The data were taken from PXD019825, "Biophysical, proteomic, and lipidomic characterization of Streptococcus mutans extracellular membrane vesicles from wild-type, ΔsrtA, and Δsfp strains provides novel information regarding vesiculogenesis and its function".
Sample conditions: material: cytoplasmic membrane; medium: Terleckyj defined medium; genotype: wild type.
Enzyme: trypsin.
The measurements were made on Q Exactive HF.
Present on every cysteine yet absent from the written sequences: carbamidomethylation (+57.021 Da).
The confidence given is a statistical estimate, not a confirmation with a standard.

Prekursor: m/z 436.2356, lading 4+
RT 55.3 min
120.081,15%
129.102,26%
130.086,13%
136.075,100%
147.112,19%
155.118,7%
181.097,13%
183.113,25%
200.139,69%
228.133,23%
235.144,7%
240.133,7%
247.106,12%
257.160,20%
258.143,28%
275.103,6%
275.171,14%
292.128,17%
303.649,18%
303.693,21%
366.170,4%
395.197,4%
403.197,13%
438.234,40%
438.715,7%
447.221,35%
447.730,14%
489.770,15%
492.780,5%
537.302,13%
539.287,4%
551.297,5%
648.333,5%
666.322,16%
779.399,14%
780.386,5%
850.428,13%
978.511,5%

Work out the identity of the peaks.
136.075 (Y immonium); 200.139 (a2); 438.234 (y3); 447.221 (b8++); 258.143 (y2-NH3); 129.102 (y1-H2O); 228.133 (b2); 257.160 (y2-H2O); 147.112 (y1); 292.128 (int. YQ); 275.171 (y2); 130.086 (y1-NH3); 537.302 (y4); 438.715 (b8-NH3++); 648.333 (y5-NH3); 539.287 (b10++)

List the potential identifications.
NIDKVAHDLAQVYQK - near certain

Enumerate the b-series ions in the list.
b2, b8 and b10.